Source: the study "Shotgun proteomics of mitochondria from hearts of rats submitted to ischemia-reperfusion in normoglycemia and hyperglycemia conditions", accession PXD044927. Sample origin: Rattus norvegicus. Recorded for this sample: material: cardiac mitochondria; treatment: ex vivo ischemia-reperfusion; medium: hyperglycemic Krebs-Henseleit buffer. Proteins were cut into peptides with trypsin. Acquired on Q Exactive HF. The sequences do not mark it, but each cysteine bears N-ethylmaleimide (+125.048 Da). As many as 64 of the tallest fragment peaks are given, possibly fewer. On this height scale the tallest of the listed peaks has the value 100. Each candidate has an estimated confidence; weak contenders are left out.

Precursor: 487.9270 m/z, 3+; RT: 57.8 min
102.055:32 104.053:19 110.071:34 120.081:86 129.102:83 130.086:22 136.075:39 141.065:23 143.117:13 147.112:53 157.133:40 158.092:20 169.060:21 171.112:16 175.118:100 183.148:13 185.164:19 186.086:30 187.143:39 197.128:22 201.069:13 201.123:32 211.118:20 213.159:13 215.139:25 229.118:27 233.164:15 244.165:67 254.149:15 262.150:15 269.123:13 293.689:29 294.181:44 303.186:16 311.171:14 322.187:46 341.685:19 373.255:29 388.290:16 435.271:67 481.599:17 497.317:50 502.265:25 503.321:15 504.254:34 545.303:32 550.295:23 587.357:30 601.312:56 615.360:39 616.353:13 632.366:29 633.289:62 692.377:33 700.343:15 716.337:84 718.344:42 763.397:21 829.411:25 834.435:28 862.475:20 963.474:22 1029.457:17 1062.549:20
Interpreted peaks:
147.112  y1
388.290  y3
503.321  y4
632.366  y5
763.397  y6
834.435  y7
963.474  y8
1062.549  y9
186.086  b2
129.102  y1-H2O
130.086  y1-NH3
169.060  b2-NH3
269.123  b3-H2O
158.092  a2
102.055  immonium E
104.053  immonium M
Call: ANTLVEAMEDLKK, probability 99%
PTMs: none | Calculated mass: 1460.7545 Da | Matched intensity: 22% | Cleavages seen: 9 of 12